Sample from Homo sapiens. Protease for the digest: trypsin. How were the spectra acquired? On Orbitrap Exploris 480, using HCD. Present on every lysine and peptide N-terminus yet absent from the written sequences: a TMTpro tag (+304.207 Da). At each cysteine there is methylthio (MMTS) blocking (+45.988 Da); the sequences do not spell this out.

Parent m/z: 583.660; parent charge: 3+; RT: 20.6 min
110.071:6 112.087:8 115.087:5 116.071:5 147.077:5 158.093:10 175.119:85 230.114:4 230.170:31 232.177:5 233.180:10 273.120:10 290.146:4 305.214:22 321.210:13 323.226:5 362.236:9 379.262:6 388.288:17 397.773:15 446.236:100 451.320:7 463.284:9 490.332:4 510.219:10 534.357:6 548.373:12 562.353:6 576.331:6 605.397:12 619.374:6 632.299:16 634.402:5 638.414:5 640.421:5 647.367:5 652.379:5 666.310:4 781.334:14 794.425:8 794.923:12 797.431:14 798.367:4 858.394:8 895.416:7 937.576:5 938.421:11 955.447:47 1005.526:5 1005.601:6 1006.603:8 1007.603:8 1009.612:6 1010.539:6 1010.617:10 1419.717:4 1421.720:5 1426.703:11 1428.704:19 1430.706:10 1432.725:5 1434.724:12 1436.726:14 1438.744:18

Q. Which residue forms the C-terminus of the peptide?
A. Arginine (R)

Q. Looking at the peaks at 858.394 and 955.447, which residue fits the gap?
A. gap=97.053; residue=proline (P); residue mass=97.053

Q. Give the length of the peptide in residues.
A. The peptide is 11 residues long.

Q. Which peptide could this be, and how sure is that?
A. GKPPEADGVDR
Reliability: very high, 99%

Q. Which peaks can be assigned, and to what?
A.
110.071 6 unassigned
112.087 8 Imm-R-NH3
115.087 5 unassigned
116.071 5 unassigned
147.077 5 unassigned
158.093 10 y1-NH3
175.119 85 y1
230.114 4 unassigned
230.170 31 unassigned
232.177 5 unassigned
233.180 10 unassigned
273.120 10 y2-NH3
290.146 4 y2
305.214 22 intact tag
321.210 13 unassigned
323.226 5 unassigned
362.236 9 b1
379.262 6 unassigned
388.288 17 unassigned
397.773 15 b2^2
446.236 100 y4
451.320 7 unassigned
463.284 9 unassigned
490.332 4 unassigned
510.219 10 internal-PPEAD
534.357 6 unassigned
548.373 12 unassigned
562.353 6 unassigned
576.331 6 unassigned
605.397 12 unassigned
619.374 6 unassigned
632.299 16 y6
634.402 5 unassigned
638.414 5 unassigned
640.421 5 unassigned
647.367 5 unassigned
652.379 5 b7^2
666.310 4 unassigned
781.334 14 unassigned
794.425 8 unassigned
794.923 12 unassigned
797.431 14 unassigned
798.367 4 unassigned
858.394 8 y8
895.416 7 unassigned
937.576 5 unassigned
938.421 11 y9-NH3
955.447 47 y9
1005.526 5 unassigned
1005.601 6 unassigned
1006.603 8 unassigned
1007.603 8 unassigned
1009.612 6 unassigned
1010.539 6 unassigned
1010.617 10 unassigned
1419.717 4 unassigned
1421.720 5 unassigned
1426.703 11 unassigned
1428.704 19 unassigned
1430.706 10 unassigned
1432.725 5 unassigned
1434.724 12 unassigned
1436.726 14 unassigned
1438.744 18 unassigned

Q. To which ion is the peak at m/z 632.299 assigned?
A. You are looking at y6 at m/z 632.299, which corresponds to the last 6 residues (ADGVDR), charge 1+.

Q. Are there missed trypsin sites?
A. None were missed.

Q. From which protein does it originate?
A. Tight junction protein 1 (TJP1, Q07157), residues 1402 to 1412.